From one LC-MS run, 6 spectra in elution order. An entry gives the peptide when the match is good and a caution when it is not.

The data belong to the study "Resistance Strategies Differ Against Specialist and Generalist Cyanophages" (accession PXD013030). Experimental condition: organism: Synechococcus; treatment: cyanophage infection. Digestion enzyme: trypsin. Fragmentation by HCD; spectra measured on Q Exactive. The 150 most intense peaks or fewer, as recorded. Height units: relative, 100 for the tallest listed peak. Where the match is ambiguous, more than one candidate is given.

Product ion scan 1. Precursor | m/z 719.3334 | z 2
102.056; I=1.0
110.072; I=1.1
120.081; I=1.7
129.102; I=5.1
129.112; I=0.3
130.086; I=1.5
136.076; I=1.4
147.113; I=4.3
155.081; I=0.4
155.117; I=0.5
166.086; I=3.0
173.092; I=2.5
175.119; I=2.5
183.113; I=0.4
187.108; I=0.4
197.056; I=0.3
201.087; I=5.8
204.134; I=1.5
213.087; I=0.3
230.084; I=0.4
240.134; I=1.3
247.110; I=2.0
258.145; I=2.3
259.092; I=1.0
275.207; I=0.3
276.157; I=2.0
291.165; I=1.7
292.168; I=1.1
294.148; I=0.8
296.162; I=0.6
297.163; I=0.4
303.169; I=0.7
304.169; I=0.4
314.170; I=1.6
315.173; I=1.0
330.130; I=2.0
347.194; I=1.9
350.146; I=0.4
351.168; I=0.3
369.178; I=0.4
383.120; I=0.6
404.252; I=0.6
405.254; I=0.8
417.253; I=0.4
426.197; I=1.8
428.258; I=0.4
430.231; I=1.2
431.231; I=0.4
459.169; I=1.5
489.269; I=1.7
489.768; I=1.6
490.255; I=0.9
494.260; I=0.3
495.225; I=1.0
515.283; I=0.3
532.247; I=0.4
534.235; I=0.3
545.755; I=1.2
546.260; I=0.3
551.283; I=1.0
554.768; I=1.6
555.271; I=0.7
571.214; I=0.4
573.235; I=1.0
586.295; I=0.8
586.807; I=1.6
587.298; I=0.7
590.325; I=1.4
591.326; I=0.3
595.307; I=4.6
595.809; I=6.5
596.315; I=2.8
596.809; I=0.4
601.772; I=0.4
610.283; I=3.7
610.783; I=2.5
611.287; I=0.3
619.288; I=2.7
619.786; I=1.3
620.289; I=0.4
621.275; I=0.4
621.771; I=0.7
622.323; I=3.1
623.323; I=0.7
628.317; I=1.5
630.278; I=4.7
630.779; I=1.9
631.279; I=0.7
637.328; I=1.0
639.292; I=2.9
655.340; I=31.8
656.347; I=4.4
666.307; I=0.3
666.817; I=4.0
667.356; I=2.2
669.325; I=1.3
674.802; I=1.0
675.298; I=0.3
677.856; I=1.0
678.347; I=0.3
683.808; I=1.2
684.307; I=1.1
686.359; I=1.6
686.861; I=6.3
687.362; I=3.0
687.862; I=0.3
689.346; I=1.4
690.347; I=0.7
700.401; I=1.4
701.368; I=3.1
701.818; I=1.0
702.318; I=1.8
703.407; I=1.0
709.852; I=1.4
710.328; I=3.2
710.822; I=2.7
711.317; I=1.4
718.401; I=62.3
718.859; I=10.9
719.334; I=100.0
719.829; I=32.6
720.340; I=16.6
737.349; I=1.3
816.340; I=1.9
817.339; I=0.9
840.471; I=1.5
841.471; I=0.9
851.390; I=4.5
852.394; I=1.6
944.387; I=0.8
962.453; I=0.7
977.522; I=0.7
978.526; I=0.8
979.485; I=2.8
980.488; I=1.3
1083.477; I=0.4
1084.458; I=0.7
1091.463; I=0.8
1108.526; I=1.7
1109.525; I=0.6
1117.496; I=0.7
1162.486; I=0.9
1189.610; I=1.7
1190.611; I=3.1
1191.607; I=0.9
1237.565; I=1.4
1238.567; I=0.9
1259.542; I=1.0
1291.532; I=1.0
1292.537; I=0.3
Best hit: AEEEKNDAGFAEK, 99%
Modified residues: none | Explained intensity: 19% | Bonds covered: 12 of 12 | Precursor neutral mass: 1436.652 Da | Specificity: one end was not made by the enzyme | Order not shown by the fragments: none
Assignments: 102.06 imm(E), 120.08 imm(F), 129.10 y1-H2O, 130.09 y1-NH3, 147.11 y1, 173.09 a2, 201.09 b2, 258.15 y2-H2O, 276.16 y2, 330.13 b3, 347.19 y3, 369.18 y7(2+), 426.20 y8(2+), 459.17 b4, 490.26 y9(2+), 494.26 y4, 545.76 y10-H2O(2+), 546.26 y10-H2O(2+) M+1, 551.28 y5, 554.77 y10(2+), 555.27 y10(2+) M+1, 573.24 b11-NH3(2+), 610.28 y11-H2O(2+), 610.78 y11-H2O(2+) M+1, 611.29 y11-H2O(2+) M+2, 619.29 y11(2+), 619.79 y11(2+) M+1, 620.29 y11(2+) M+2, 622.32 y6, 623.32 y6 M+1, 674.80 y12-H2O(2+), 675.30 y12-H2O(2+) M+1, 683.81 y12(2+), 684.31 y12(2+) M+1, 710.33 precursor-H2O(2+), 737.35 y7, 816.34 b7, 817.34 b7 M+1, 851.39 y8, 852.39 y8 M+1, 944.39 b9, 962.45 y9-NH3, 979.49 y9, 980.49 y9 M+1, 1091.46 b10, 1108.53 y10, 1109.53 y10 M+1, 1162.49 b11, 1237.57 y11, 1238.57 y11 M+1, 1291.53 b12, 1292.54 b12 M+1

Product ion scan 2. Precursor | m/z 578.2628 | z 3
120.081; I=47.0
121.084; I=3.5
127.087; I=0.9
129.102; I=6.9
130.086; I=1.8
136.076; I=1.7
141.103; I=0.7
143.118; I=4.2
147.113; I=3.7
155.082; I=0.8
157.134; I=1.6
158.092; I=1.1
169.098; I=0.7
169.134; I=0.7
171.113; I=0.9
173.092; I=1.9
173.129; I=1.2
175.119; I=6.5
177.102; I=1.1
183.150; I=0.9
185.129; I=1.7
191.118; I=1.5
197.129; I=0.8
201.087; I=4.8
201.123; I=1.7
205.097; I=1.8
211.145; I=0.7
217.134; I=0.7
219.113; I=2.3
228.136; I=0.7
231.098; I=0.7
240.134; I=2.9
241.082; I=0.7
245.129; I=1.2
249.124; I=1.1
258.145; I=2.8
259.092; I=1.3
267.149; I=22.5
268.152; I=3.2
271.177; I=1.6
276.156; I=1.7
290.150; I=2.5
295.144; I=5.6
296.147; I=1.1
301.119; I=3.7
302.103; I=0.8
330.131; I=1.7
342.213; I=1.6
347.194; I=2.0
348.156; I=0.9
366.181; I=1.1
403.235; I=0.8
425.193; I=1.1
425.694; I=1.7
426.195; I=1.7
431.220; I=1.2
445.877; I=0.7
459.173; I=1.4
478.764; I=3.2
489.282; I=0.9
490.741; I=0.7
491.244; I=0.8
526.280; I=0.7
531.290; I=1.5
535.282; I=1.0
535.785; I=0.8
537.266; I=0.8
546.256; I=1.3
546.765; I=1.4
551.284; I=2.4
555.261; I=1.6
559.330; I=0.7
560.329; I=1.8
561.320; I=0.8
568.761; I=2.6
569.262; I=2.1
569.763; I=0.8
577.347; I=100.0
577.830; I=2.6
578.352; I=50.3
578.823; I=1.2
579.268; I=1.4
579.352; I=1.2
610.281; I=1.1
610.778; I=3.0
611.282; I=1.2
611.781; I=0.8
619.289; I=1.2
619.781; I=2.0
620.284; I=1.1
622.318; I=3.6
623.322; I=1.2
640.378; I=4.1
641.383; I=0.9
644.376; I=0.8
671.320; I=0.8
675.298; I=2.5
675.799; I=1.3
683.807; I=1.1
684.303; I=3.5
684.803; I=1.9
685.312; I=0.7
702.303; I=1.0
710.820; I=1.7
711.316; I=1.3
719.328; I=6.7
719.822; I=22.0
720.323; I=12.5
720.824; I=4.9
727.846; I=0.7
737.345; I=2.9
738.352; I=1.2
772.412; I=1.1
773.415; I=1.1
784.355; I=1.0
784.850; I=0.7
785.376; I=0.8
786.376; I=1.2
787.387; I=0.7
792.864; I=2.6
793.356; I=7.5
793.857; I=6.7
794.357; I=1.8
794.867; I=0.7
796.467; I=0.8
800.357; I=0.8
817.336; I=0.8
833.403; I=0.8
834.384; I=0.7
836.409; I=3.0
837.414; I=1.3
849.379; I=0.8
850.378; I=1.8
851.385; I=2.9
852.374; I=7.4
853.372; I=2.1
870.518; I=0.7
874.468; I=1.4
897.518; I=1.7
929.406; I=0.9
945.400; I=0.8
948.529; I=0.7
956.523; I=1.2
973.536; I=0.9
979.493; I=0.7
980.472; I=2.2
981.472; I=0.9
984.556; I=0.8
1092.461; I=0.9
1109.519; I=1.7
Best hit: FFAEEEKN[Deamidated]DAGFAEK, 99%
Modified residues: deamidation on N8 | Explained intensity: 45% | Bonds covered: 13 of 14 | Precursor neutral mass: 1731.767 Da | Order not shown by the fragments: G11-F12
Assignments: 120.08 imm(F), 121.08 imm(F) M+1, 129.10 y1-H2O, 130.09 y1-NH3, 147.11 y1, 173.09 int AE-CO, 177.10 int GF-CO, 191.12 int FA-CO, 201.09 int AE, 205.10 int GF, 219.11 int FA, 231.10 int EE-CO, 241.08 int EE-H2O, 258.15 y2-H2O, 259.09 int EE, 267.15 a2, 268.15 a2 M+1, 276.16 y2, 295.14 b2, 296.15 b2 M+1, 330.13 int AEE, 347.19 y3, 348.16 int FAE, 366.18 b3, 459.17 int AEEE, 490.74 y9(2+), 491.24 y9(2+) M+1, 546.26 y10-H2O(2+), 551.28 y5, 555.26 y10(2+), 610.78 y11-H2O(2+), 611.28 y11-H2O(2+) M+1, 611.78 y11-H2O(2+) M+2, 619.78 y11(2+), 620.28 y11(2+) M+1, 622.32 y6, 623.32 y6 M+1, 675.30 y12-H2O(2+), 675.80 y12-H2O(2+) M+1, 684.30 y12(2+), 684.80 y12(2+) M+1, 710.82 y13-H2O(2+), 711.32 y13-H2O(2+) M+1, 719.82 y13(2+), 720.32 y13(2+) M+1, 720.82 y13(2+) M+2, 737.35 y7, 738.35 y7 M+1, 784.36 y14-H2O(2+), 784.85 y14-H2O(2+) M+1, 793.36 y14(2+), 793.86 y14(2+) M+1, 794.36 y14(2+) M+2, 852.37 y8, 853.37 y8 M+1, 980.47 y9, 981.47 y9 M+1, 1109.52 y10

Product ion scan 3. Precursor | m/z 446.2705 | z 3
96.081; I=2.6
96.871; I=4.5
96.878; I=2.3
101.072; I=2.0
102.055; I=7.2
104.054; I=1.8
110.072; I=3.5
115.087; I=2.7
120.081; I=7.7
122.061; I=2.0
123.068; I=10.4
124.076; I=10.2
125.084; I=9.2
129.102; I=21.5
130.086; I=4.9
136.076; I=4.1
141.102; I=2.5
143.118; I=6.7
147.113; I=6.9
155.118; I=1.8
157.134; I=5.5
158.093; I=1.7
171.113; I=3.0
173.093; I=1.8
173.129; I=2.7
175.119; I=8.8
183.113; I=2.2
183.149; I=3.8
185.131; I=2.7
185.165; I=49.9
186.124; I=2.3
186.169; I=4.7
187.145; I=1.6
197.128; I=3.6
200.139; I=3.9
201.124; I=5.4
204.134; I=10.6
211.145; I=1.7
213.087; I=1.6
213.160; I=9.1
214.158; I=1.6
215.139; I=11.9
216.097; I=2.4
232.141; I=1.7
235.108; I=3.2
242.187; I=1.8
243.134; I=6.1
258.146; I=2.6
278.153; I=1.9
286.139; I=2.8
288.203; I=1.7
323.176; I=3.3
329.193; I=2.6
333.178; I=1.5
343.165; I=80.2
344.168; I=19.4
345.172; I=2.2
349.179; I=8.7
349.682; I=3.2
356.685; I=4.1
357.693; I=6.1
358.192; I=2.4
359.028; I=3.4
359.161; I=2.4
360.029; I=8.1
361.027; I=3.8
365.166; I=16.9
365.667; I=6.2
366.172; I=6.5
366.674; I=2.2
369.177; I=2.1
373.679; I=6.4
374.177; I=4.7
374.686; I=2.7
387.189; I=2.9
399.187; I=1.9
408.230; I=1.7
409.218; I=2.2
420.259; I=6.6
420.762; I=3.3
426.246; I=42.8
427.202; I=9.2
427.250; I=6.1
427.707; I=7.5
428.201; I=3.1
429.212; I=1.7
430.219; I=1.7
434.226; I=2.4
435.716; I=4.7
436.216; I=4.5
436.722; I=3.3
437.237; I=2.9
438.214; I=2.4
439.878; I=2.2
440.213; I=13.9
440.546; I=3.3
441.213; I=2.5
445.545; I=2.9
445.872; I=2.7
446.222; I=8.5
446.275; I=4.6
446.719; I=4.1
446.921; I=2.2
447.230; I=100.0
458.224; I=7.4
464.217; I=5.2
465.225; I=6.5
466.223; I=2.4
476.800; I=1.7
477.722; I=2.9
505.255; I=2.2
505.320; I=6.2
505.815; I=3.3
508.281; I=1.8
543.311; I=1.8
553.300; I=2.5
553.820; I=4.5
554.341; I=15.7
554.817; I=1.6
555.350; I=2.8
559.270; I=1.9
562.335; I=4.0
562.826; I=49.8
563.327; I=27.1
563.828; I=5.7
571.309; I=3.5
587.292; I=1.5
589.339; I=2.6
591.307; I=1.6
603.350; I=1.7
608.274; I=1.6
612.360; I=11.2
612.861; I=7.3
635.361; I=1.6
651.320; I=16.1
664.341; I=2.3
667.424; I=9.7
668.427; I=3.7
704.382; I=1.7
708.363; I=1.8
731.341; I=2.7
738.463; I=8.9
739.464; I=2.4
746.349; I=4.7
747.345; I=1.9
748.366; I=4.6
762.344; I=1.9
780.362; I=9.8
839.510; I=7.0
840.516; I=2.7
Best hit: LVN[Deamidated]GLTALKPPGR, 98%
Modified residues: deamidation on N3 | Explained intensity: 30% | Bonds covered: 11 of 12 | Precursor neutral mass: 1335.790 Da | Order not shown by the fragments: N3-G4
Assignments: 158.09 y1-NH3, 175.12 y1, 185.17 a2, 186.17 a2 M+1, 213.16 b2, 232.14 y2, 286.14 int N[Deamidated]GL, 329.19 y3, 387.19 int N[Deamidated]GLT, 409.22 y4-NH3, 420.26 y8(2+), 420.76 y8(2+) M+1, 426.25 y4, 427.25 y4 M+1, 476.80 y9(2+), 553.82 y11-H2O(2+), 554.34 y5, 555.35 y5 M+1, 562.83 y11(2+), 563.33 y11(2+) M+1, 563.83 y11(2+) M+2, 603.35 y12-H2O(2+), 612.36 y12(2+), 612.86 y12(2+) M+1, 667.42 y6, 668.43 y6 M+1, 738.46 y7, 739.46 y7 M+1, 839.51 y8, 840.52 y8 M+1

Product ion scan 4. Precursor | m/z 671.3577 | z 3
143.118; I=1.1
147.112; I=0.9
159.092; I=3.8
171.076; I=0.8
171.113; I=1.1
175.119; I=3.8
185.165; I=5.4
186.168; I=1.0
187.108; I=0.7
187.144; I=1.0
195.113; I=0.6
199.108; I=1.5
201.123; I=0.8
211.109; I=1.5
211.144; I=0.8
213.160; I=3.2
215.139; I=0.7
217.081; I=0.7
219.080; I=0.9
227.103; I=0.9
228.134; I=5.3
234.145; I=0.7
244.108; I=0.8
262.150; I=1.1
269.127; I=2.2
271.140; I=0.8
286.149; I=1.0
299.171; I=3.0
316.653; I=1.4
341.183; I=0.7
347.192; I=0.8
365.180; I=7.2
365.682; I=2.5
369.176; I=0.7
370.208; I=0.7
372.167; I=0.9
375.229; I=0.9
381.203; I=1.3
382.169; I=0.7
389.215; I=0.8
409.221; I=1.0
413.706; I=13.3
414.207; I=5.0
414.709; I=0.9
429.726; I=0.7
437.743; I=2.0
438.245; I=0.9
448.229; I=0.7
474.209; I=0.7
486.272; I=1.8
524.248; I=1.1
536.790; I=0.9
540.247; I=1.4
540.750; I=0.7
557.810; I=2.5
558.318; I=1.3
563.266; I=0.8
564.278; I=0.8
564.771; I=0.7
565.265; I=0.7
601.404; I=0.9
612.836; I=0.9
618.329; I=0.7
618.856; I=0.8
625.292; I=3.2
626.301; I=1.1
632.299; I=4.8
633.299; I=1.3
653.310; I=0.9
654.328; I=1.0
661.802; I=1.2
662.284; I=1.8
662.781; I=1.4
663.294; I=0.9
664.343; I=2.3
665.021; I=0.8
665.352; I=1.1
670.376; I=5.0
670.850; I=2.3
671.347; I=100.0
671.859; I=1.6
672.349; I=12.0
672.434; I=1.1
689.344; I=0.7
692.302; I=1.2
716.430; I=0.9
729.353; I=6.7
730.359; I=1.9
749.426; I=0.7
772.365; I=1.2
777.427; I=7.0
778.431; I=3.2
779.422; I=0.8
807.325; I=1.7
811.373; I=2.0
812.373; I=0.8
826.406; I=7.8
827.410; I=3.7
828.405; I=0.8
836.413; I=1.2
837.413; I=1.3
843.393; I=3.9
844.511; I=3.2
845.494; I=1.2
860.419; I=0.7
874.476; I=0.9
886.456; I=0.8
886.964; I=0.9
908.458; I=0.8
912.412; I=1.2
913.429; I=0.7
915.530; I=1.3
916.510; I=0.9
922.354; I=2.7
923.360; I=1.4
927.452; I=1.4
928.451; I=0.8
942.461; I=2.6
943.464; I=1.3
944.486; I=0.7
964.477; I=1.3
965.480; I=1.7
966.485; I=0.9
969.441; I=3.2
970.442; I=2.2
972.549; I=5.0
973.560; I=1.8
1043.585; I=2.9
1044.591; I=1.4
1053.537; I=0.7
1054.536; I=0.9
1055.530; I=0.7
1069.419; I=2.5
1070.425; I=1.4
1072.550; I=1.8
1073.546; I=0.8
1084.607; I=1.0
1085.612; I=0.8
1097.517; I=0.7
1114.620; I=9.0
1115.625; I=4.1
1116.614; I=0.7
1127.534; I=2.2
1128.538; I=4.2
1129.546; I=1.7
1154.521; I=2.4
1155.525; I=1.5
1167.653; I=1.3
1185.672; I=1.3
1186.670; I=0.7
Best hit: IDGLHQLPPLTPPPSGESR as its M+1 isotope, 99%
Modified residues: none | Explained intensity: 24% | Bonds covered: 10 of 18 | Precursor neutral mass: 2011.051 Da (M+1 peak) | Order not shown by the fragments: I1-Q6, P14-E17
Assignments: 175.12 y1, 201.12 a2, 211.11 b2-H2O, 262.15 y2, 316.65 y6(2+), 365.18 y7(2+), 365.68 y7(2+) M+1, 389.22 b7(2+), 413.71 y8(2+), 414.21 y8(2+) M+1, 414.71 y8(2+) M+2, 437.74 b8(2+), 438.25 b8(2+) M+1, 486.27 b9(2+), 565.27 int PPPSGE, 632.30 y6, 633.30 y6 M+1, 664.34 b6, 665.02 precursor-H2O(3+), 665.35 precursor-H2O(3+) M+1, 729.35 y7, 730.36 y7 M+1, 749.43 a7, 777.43 b7, 778.43 b7 M+1, 826.41 y8, 827.41 y8 M+1, 874.48 b8, 927.45 y9, 928.45 y9 M+1, 1084.61 b10, 1085.61 b10 M+1, 1167.65 b11-H2O, 1185.67 b11, 1186.67 b11 M+1

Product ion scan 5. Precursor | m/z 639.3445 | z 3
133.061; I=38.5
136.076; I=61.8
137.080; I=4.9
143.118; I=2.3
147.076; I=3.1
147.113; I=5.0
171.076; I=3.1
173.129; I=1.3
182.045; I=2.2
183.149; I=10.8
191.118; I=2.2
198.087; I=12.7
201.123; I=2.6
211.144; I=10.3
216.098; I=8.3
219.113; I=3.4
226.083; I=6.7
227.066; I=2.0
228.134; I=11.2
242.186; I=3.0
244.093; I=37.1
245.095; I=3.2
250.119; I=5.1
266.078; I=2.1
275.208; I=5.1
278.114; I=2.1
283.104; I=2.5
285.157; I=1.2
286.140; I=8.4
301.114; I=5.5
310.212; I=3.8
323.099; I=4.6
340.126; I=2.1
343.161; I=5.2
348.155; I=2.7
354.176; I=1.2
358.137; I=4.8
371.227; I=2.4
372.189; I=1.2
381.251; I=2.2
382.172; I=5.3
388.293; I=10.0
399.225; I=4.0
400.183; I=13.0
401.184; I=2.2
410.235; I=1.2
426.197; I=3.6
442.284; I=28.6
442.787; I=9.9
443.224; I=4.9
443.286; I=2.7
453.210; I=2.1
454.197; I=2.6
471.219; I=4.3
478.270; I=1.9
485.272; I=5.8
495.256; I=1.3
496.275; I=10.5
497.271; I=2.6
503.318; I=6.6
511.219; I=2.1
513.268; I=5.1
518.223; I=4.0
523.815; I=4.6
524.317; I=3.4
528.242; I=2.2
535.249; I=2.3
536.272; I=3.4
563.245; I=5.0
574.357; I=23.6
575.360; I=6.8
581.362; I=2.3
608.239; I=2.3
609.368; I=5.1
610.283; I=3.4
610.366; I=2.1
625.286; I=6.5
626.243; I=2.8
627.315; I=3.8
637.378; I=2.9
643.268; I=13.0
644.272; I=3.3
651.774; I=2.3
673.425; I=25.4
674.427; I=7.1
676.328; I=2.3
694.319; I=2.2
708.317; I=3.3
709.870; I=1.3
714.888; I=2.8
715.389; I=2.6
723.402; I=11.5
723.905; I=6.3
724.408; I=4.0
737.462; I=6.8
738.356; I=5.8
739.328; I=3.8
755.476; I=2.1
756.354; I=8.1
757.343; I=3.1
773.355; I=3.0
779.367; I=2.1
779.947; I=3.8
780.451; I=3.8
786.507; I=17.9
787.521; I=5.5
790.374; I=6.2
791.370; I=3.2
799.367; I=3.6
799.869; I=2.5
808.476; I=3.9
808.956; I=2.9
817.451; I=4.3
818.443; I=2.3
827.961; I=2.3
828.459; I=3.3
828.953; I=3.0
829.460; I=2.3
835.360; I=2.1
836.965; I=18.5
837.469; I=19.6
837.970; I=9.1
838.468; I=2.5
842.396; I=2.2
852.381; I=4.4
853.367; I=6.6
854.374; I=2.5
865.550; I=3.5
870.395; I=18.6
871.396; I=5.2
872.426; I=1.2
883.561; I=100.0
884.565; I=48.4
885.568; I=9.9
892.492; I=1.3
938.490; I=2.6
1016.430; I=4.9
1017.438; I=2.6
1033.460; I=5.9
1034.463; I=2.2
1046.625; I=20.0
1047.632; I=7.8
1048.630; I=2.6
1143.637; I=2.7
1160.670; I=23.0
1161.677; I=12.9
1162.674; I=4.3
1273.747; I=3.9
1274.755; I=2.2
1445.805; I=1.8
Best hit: N[Deamidated]QGGLGDINYPLVADLKK, 80%; NQ[Deamidated]GGLGDINYPLVADLKK, 20%
Positional isomers that this scan does not fully resolve.
Precursor neutral mass: 1915.012 Da
Assignments, taking the likeliest candidate: 136.08 imm(Y), 137.08 imm(Y) M+1, 147.11 y1, 183.15 int PL-CO, 211.14 int PL, 216.10 a2, 226.08 b2-H2O, 227.07 b2-NH3, 228.13 int IN, 242.19 int LK, 244.09 b2, 245.10 b2 M+1, 250.12 int NY-CO, 275.21 y2, 278.11 int NY, 283.10 b3-H2O, 285.16 int GGLG, 286.14 int LGD, 301.11 b3, 310.21 int PLV, 340.13 b4-H2O, 343.16 int DIN, 358.14 b4, 381.25 int PLVA, 388.29 y3, 399.23 int LGDI, 400.18 int GDIN, 401.18 int GDIN M+1, 442.28 y8(2+), 442.79 y8(2+) M+1, 443.22 a5, 443.29 y8(2+) M+2, 453.21 b5-H2O, 454.20 b5-NH3, 471.22 b5, 496.28 int PLVAD, 503.32 y4, 511.22 b6-NH3, 523.82 y9(2+), 524.32 y9(2+) M+1, 528.24 b6, 574.36 y5, 575.36 y5 M+1, 626.24 b7-NH3, 637.38 y11(2+), 643.27 b7, 644.27 b7 M+1, 673.43 y6, 674.43 y6 M+1, 714.89 y13-NH3(2+), 715.39 y13-NH3(2+) M+1, 723.40 y13(2+), 723.91 y13(2+) M+1, 724.41 y13(2+) M+2, 739.33 b8-NH3, 756.35 b8, 779.95 y14(2+), 780.45 y14(2+) M+1, 786.51 y7, 827.96 y16-H2O(2+), 828.46 y16-NH3(2+), 836.97 y16(2+), 837.47 y16(2+) M+1, 837.97 y16(2+) M+2, 838.47 y16(2+) M+3, 842.40 a9, 852.38 b9-H2O, 853.37 b9-NH3, 854.37 b9-NH3 M+1, 865.55 y8-H2O, 870.40 b9, 871.40 b9 M+1, 883.56 y8, 884.57 y8 M+1, 885.57 y8 M+2, 892.49 y17-NH3(2+), 1016.43 b10-NH3, 1017.44 b10-NH3 M+1, 1033.46 b10, 1034.46 b10 M+1, 1046.63 y9, 1047.63 y9 M+1, 1048.63 y9 M+2, 1143.64 y10-NH3, 1160.67 y10, 1161.68 y10 M+1, 1162.67 y10 M+2, 1273.75 y11, 1274.76 y11 M+1, 1445.81 y13

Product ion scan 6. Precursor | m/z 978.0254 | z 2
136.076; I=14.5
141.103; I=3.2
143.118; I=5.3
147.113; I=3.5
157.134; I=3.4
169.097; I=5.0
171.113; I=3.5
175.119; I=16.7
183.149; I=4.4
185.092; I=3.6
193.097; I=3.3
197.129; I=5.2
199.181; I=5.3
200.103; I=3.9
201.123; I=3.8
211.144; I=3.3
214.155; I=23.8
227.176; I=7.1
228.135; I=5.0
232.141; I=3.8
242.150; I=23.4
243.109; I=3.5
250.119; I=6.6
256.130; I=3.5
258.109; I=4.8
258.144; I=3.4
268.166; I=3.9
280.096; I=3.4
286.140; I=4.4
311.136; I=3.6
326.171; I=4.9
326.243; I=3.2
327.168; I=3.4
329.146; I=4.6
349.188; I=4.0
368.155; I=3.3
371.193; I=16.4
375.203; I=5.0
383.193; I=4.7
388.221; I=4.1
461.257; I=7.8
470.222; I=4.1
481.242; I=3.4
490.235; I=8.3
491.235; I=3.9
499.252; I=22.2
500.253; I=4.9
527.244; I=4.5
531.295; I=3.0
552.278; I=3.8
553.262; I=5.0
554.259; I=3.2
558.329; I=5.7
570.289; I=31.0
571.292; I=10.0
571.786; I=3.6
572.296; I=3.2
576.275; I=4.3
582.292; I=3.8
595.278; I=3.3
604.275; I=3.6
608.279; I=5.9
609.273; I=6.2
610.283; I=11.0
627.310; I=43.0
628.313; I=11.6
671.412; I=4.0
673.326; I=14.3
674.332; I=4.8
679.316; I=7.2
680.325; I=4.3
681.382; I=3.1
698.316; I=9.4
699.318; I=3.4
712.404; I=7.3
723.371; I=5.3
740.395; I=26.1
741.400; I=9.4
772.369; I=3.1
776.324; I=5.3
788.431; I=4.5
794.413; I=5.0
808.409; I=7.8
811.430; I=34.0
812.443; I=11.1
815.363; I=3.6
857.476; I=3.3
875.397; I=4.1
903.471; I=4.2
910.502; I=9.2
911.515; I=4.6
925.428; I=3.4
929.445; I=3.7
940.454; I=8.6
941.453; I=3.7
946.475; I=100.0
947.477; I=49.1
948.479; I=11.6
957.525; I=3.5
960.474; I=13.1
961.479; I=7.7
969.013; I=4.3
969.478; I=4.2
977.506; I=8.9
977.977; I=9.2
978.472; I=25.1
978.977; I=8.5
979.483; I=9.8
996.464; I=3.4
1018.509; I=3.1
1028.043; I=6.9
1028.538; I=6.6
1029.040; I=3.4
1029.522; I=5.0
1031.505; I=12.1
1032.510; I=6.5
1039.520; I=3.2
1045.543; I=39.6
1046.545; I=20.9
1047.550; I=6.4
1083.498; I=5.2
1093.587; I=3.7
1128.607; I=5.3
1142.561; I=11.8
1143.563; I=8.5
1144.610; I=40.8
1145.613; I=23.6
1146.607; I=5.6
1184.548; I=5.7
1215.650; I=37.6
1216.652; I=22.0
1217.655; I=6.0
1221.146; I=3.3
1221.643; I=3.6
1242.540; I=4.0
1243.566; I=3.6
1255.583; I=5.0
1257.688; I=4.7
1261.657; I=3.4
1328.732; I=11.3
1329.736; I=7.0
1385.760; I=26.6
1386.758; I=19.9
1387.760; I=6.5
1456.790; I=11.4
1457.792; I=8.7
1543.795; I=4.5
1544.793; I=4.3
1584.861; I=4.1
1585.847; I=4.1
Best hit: [Carbamidomethyl]-ALEQAGLAVVPGLAFGNDR, 65%
Precursor neutral mass: 1954.036 Da
Assignments: 143.12 int GL-CO, 171.11 int GL, 175.12 y1, 197.13 int VP, 200.10 int QA, 214.16 a2, 242.15 b2, 258.11 int EQ, 268.17 int PGL, 311.14 int EQA-H2O, 329.15 int EQA, 371.19 b3, 481.24 b4-H2O, 499.25 b4, 500.25 b4 M+1, 552.28 b5-H2O, 553.26 b5-NH3, 570.29 b5, 571.29 b5 M+1, 572.30 b5 M+2, 608.28 y5, 610.28 b6-NH3, 627.31 b6, 628.31 b6 M+1, 679.32 y6, 680.33 y6 M+1, 712.40 a7, 723.37 b7-NH3, 740.40 b7, 741.40 b7 M+1, 811.43 b8, 910.50 b9, 929.45 y9-NH3, 946.48 y9, 947.48 y9 M+1, 948.48 y9 M+2, 969.01 precursor-H2O(2+), 1045.54 y10, 1046.55 y10 M+1, 1047.55 y10 M+2, 1144.61 y11, 1145.61 y11 M+1, 1146.61 y11 M+2, 1215.65 y12, 1216.65 y12 M+1, 1217.66 y12 M+2, 1328.73 y13, 1329.74 y13 M+1, 1385.76 y14, 1386.76 y14 M+1, 1387.76 y14 M+2, 1456.79 y15, 1457.79 y15 M+1, 1584.86 y16